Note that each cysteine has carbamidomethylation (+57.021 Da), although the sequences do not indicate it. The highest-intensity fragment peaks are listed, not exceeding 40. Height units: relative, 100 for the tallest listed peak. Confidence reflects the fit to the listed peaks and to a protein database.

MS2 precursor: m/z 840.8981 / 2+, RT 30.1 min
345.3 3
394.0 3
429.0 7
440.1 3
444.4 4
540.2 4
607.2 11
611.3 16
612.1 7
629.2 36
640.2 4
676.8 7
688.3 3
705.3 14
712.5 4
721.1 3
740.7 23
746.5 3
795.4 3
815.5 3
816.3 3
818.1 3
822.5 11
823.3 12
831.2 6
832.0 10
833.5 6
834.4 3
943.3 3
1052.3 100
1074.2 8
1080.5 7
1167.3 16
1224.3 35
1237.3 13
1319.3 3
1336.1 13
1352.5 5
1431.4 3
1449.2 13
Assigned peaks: y5 at 607.2 | y7 at 795.4 | y9 at 1052.3 | y10 at 1167.3 | y11 at 1224.3 | y12 at 1352.5 | y12++ at 676.8 | y13++ at 705.3 | y14++ at 740.7 | b7 at 629.2 | b10 at 943.3 | b11 at 1074.2 | b12 at 1237.3 | b13 at 1336.1 | y6-NH3 at 721.1 | b5-NH3 at 440.1 | b7-H2O at 611.3 | b13-NH3 at 1319.3 | b14-H2O at 1431.4 | a5 at 429.0 | precursor-H2O++ at 832.0
Candidate sequences: {"LSAGQGDPCGMYVLGR": "confident"}
Mods: only the fixed ones | Theoretical neutral mass: 1679.7760 Da | Precursor mass error: +3.4 ppm | Share of listed intensity explained: 76% | Bonds covered: 11 of 15 | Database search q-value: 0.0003 | Protein match: Sel1 domain protein repeat-containing protein (Amuc_2163, B2UPU2) | Organism: Akkermansia muciniphila | Measured neutral mass: 1679.782 Da | Stretches of unproven order: L1-S2, P8-C9, L14-R16

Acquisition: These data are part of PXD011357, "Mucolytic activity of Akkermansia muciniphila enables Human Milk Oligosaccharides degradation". Source organism: Akkermansia muciniphila ATCC BAA-835. Cell pellets lysed in SDS/DTT buffer by sonication; 40 µg protein run on a Bis-Tris gel, each lane cut into 3 slices, in-gel trypsin digestion; nLC-MS/MS on LTQ-Orbitrap XL, MaxQuant label-free quantification. Conditions of this sample: strain: Muc T (ATCC BAA-835); material: cells; genotype: wild type; medium: basal medium with 0.5% purified mucin; time: 15 h. Enzyme used for proteolysis: trypsin. Fragmentation mode: CID. Fragments were measured at unit resolution, so match them within 0.5 m/z.